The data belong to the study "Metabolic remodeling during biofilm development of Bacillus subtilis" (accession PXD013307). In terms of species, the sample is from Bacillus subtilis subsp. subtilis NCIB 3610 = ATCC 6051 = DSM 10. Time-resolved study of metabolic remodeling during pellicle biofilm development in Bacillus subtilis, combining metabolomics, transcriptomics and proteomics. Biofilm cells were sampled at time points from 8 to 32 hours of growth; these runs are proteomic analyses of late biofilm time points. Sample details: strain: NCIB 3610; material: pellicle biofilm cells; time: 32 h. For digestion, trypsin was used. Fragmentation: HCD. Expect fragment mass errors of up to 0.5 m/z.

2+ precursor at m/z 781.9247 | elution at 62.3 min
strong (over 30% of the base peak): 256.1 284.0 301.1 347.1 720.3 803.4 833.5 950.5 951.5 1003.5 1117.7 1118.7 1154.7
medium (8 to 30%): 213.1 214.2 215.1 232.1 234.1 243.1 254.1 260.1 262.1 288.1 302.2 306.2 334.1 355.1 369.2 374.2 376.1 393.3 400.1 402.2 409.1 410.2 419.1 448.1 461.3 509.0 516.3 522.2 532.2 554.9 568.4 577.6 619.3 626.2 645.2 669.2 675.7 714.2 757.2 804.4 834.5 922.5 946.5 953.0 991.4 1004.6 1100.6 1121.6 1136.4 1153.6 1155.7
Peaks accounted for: {"y2": 306.2, "y3": 419.1, "y5": 619.3, "y6": 720.3, "y7": 833.5, "y8": 946.5, "y9": 1003.5, "y10": 1117.7, "b3": 347.1, "y2-H2O": 288.1, "y3-NH3": 402.2, "y10-NH3": 1100.6, "y4 or a5": 532.2, "y7 isotope": 834.5, "y9 isotope": 1004.6, "y10 isotope": 1118.7}
Plausible peptides:
1. SVC(cam)VNGIITSILMR: near certain, 99%
Chemical formula: C66H119N19O20S2
Calculated mass: 1561.8320 Da
Precursor mass error: +1.8 ppm
Intensity explained: 36%
Protein match: DNA translocase SpoIIIE (spoIIIE, P21458)
Observed mass: 1561.835 Da